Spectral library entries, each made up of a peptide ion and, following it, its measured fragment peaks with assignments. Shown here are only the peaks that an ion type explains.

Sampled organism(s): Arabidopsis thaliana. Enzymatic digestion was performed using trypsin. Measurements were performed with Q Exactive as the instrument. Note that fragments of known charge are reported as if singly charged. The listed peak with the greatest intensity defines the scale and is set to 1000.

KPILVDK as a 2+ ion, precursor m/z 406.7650
(129.101 442) "y1-H2O"
(130.085 180) "y1-NH3"
(147.111 385) "y1"
(208.142 22) "b2-H2O"
(226.153 102) "b2"
(262.137 134) "y2"
(321.226 31) "b3-H2O"
(324.225 318) "PIL internal"
(361.204 86) "y3"
(474.287 147) "y4"
(538.319 150) "PILVD internal"
(551.386 24) "b5"
(587.369 117) "y5"
(666.412 43) "b6"
(684.422 1000) "y6"
Probability correct: 99%

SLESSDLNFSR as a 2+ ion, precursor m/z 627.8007
(120.080 124) "F immonium"
(158.091 22) "y1-NH3"
(173.127 986) "a2"
(175.118 141) "y1"
(201.122 539) "b2"
(215.137 101) "LE-CO internal"
(243.132 53) "LE internal"
(262.149 93) "y2"
(330.163 58) "b3"
(409.217 100) "y3"
(523.259 248) "y4"
(619.314 26) "y5-NH3"
(636.342 344) "y5"
(751.366 253) "y6"
(838.400 325) "y7"
(925.431 1000) "y8"
(1036.460 227) "y9-H2O"
(1054.473 998) "y9"
(1254.591 111) "precursor"
Probability correct: 99%

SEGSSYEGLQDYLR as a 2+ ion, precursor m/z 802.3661
(136.075 23) "Y immonium"
(175.118 28) "y1"
(189.086 107) "a2"
(217.080 123) "b2"
(256.092 20) "b3-H2O"
(274.101 59) "b3"
(288.201 28) "y2"
(343.122 22) "b4-H2O"
(430.156 26) "b5-H2O"
(451.264 133) "y3"
(566.290 161) "y4"
(578.783 13) "y9²⁺"
(677.325 14) "y5-NH3"
(694.348 252) "y5"
(740.267 16) "b7"
(779.278 13) "b8-H2O"
(793.353 13) "precursor-H2O²⁺"
(807.431 102) "y6"
(864.452 1000) "y7"
(975.484 43) "y8-H2O"
(993.494 688) "y8"
(1156.556 585) "y9"
(1243.588 449) "y10"
(1330.623 92) "y11"
(1387.638 360) "y12"
Probability correct: 99%